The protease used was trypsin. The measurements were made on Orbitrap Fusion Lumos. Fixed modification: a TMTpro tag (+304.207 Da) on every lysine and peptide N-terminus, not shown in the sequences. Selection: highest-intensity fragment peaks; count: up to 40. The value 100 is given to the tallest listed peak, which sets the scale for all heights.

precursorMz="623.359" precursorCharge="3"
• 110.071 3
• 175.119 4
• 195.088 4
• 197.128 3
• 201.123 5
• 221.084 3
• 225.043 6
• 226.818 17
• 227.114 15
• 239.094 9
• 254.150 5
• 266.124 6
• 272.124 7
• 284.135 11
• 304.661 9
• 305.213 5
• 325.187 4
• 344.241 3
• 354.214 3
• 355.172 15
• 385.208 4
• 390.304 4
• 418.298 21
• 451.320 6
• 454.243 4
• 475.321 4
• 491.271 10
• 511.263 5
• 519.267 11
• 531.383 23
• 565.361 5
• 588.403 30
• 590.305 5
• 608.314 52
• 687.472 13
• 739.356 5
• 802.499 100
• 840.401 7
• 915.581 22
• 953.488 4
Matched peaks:
ion	m/z
y2 +HA	227.11
y3 +G	284.14
y4 +A	355.17
y5 +V	454.24
y6 +G	511.26
y7 +P	608.31
y7++	304.66
y8 +M	739.36
y9 +T	840.40
y10 +L	953.49
b1 +L	418.30
b2 +I	531.38
b3 +G	588.40
b4 +V	687.47
b5 +D	802.50
b6 +I	915.58
y3-H2O	266.12
a1	390.30
internal-GH	195.09
internal-PGV	254.15
internal-GVD	272.12
internal-PGVA	325.19
internal-IGVD	385.21
internal-PGVAGH	519.27
imm. H	110.07
cleaved tag	305.21
Sequence: LIGVDILTMPGVAGHA (0.99)
PTMs: only the fixed ones
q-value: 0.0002
Measured neutral mass: 1867.055 Da